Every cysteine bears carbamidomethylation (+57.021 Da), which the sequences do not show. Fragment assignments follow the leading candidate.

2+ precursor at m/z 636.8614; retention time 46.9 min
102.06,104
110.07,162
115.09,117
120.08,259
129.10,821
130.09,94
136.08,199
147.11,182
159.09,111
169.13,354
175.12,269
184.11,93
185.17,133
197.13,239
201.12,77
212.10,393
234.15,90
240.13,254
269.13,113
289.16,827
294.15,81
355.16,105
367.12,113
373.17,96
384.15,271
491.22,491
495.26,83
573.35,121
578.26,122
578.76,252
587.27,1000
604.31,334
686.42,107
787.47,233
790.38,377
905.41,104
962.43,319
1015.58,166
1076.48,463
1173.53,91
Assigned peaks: {"102.06": "a1", "175.12": "y1", "240.13": "b2-H2O", "355.16": "b3-H2O", "373.17": "b3", "686.42": "y6", "787.47": "y7", "1015.58": "y9"}
Peptide call: EKDITLSLTPR
How sure: good, 90%
Calculated mass: 1271.7085 Da | Precursor mass error: -0.2 ppm | Matched intensity: 14% | Bonds covered: 5 of 10 | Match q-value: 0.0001 | Protein: ATP-dependent Clp protease ATP-binding subunit clpA homolog (clpC, D1J7B8) | Precursor neutral mass: 1271.708 Da | Order not fixed by the main ion series: E1-K2, L6-P10
Probable co-eluting peptide: VPNGDWISDNR, charge 2, m/z 636.80; its peaks: b2 197.13, y2 289.16, y4 491.22, y5 604.31, y6 790.38, y7 905.41, y8 962.43, y9 1076.48, y10 1173.53

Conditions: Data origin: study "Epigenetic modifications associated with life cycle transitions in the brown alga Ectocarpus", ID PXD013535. The specimen is from Ectocarpus siliculosus. Peptides were produced with trypsin as the protease. Mass spectrometer Q Exactive HF-X, fragmentation HCD.